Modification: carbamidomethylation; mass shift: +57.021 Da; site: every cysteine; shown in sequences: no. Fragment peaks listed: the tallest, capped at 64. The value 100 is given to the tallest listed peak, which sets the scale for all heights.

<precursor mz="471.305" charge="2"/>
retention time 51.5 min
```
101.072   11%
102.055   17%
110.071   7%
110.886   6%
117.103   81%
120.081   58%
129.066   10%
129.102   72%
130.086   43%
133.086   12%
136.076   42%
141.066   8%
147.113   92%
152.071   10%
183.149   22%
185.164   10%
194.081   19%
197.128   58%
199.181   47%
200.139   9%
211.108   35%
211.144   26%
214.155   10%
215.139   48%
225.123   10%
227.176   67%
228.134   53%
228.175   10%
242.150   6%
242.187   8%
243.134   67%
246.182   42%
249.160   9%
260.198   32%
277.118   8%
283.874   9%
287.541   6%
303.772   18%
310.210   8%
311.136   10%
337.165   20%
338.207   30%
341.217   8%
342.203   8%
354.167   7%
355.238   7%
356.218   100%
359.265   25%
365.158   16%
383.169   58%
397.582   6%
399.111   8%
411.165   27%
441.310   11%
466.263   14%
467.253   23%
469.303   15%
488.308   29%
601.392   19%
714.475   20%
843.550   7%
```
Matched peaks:
m/z 147.113: y1+ +K
m/z 246.182: y2+ +V
m/z 359.265: y3+ +L
m/z 488.308: y4+ +E
m/z 601.392: y5+ +I
m/z 714.475: y6+ +L
m/z 228.134: b2+ +VQ
m/z 341.217: b3+ +L
m/z 129.102: y1-H2O+
m/z 130.086: y1-NH3+
m/z 211.108: b2-NH3+
m/z 200.139: a2+
m/z 338.207: internal LIE-H2O
m/z 342.203: internal ELV
m/z 356.218: internal LIE
m/z 469.303: internal LIEL
m/z 101.072: imm Q
m/z 102.055: imm E
Call: VQLIELVK
Estimated confidence: 99%
Calculated mass: 940.5957 Da; Bonds covered: 6 of 7; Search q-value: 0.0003; Protein match: 26S proteasome non-ATPase regulatory subunit 2 (Rpn1, Q9VW54); Species: Drosophila melanogaster

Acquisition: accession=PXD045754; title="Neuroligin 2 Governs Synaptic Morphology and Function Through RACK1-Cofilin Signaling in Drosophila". Source organism: Drosophila melanogaster. Proteolysis was carried out with trypsin. The instrument was Q Exactive, and the fragmentation method was HCD.